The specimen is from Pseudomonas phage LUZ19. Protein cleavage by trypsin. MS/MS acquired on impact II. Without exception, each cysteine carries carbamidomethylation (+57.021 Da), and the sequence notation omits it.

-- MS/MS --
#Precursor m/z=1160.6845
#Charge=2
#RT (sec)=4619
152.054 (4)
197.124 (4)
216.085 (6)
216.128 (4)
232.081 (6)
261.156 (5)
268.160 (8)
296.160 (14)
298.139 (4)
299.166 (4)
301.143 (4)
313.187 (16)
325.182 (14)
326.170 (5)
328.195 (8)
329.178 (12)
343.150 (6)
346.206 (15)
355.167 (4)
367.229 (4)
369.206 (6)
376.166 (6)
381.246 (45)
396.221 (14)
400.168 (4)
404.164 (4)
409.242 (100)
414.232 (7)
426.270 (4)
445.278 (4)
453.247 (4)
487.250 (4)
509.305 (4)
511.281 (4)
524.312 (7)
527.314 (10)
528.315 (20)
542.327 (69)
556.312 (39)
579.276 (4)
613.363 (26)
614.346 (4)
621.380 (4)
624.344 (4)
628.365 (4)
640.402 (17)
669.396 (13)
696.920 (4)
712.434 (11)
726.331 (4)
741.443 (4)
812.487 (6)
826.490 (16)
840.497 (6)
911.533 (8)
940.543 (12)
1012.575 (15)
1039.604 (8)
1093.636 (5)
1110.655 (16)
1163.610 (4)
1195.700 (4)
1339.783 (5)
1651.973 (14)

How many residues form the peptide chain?
It contains 22 residues.

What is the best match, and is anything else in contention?
[Gln->pyro-Glu]-QIALFLPSKTLITAQVAPVQAK
Certainty: 99%
Runners-up: none found

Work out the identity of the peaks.
- 409.24: b4+
- 542.33: y5+
- 381.25: a4+
- 556.31: b5+
- 613.36: y6+
- 528.32: a5+
- 640.40: int PSKTLI
- 313.19: int PSK
- 826.49: y16++
- 346.21: y3+
- 1012.58: y10+
- 296.16: b3+
- 396.22: int QVAP
- 1651.97: y16+
- 669.40: b6+
- 329.18: y3-NH3+
- 712.43: y7+
- 527.31: int PSKTL
- 1039.60: y20-H2O++
- 268.16: a3+
- 328.20: y3-H2O+
- 911.53: y9+
- 414.23: int PSKT
- 840.50: y8+
- 1339.78: y13+
- 696.92: b13-NH3++
- 445.28: y4+
- 1195.70: b11+
- 426.27: int LPSK

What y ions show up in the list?
y3, y4, y5, y6, y7, y8, y9, y10, y13 and y16.